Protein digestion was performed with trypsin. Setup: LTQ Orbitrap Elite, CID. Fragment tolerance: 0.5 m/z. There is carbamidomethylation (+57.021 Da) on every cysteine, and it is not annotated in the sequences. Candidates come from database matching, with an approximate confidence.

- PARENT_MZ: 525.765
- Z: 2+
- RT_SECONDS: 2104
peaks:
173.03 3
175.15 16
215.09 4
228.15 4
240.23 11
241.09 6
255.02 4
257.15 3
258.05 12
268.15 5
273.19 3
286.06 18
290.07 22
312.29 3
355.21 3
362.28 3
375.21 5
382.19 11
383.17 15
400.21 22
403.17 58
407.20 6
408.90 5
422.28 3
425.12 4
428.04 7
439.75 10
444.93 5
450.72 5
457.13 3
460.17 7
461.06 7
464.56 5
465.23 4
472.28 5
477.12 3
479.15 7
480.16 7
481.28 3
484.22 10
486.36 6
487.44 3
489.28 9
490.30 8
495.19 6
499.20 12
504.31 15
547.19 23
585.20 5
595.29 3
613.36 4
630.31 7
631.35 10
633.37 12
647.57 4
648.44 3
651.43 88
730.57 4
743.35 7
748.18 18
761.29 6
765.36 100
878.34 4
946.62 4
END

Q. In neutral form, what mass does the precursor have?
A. It comes to 1049.515 Da, via (m/z − 1.00728) × 2.

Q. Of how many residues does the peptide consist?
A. It contains 9 residues.

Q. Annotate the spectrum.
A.
mz,ion
173.03,b2
175.15,y1
258.05,a3
268.15,b3-H2O
273.19,y2-NH3
286.06,b3
290.07,y2
382.19,b4-H2O
383.17,b4-NH3 or y6²⁺
400.21,b4
403.17,y3
439.75,y7²⁺
504.31,y4
547.19,b5
630.31,b6-H2O
631.35,b6-NH3
633.37,y5-H2O
651.43,y5
743.35,b7-H2O
761.29,b7
765.36,y6
878.34,y7

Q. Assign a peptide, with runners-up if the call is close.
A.
1. DGLNFTIDR (almost certain)

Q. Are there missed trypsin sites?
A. No, none.

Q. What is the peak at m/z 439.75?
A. The signal at m/z 439.75 is annotated y7²⁺: the last 7 residues (LNFTIDR), charge 2+.